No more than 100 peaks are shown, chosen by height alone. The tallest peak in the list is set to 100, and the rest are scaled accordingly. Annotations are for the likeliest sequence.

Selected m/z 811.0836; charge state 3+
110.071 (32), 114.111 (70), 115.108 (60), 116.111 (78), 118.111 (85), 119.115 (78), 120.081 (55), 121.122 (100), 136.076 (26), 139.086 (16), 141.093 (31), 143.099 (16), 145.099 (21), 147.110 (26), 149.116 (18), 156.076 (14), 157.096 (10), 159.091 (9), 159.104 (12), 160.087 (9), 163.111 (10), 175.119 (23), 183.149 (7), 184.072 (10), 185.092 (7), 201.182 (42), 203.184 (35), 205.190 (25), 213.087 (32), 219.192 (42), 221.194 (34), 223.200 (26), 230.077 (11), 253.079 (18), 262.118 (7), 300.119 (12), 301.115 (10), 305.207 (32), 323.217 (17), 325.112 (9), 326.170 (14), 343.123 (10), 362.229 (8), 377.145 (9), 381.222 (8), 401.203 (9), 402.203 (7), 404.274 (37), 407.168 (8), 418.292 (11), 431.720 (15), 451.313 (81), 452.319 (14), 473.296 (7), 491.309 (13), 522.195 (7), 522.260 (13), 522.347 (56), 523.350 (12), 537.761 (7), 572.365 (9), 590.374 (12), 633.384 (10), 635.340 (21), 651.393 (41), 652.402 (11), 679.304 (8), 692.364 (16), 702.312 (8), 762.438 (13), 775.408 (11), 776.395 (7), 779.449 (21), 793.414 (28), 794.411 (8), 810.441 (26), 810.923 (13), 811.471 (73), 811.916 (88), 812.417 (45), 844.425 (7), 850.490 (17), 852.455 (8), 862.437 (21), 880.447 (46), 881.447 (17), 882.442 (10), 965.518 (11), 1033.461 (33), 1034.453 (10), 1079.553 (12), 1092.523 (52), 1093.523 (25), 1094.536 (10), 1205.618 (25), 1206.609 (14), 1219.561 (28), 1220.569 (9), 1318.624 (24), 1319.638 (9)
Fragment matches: reporter = 114.11; reporter = 115.11; reporter = 116.11; reporter = 118.11; reporter = 119.12; reporter = 121.12; int. PDL = 326.17; b1 = 362.23; int. FND = 377.15; y4-H2O^2 = 381.22; y1 = 451.31; y1 M+1 = 452.32; b2 = 522.26; y2 = 522.35; y2 M+1 = 523.35; y3-H2O = 633.38; b3 = 635.34; y3 = 651.39; y3 M+1 = 652.40; b4 = 692.36; b5-H2O = 775.41; y11^2 = 776.40; y4 = 779.45; b5 = 793.41; b5 M+1 = 794.41; y5 = 850.49; b6-H2O = 862.44; b6 = 880.45; b6 M+1 = 881.45; b6 M+2 = 882.44; y6 = 965.52; y7 = 1079.55; b8 = 1092.52; b8 M+1 = 1093.52; b8 M+2 = 1094.54; b9 = 1205.62
Putative peptide: (itraq8)-GC(cam)LGTSPDLFNDAQEAK(itraq8)
P(correct): 0.99
Close rivals: none
Modifications: an iTRAQ 8-plex tag on the N-terminus, carbamidomethylation on C2 and an iTRAQ 8-plex tag on K17 | Calculated mass: 2430.2310 Da | Matched intensity: 47% | Bonds covered: 15 of 16 | Protein match: Uncharacterized protein (C7M84_022236, A0A3R7MJS8) | Protein positions: 1092-1108 | Organism: Penaeus vannamei

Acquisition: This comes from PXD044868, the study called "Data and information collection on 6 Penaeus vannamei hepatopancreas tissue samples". Species sampled: Penaeus vannamei. The sample: material: hepatopancreas; treatment: white spot syndrome virus infection; time: 12 h post infection. The enzyme used for digestion was trypsin. Spectrometer: Q Exactive HF.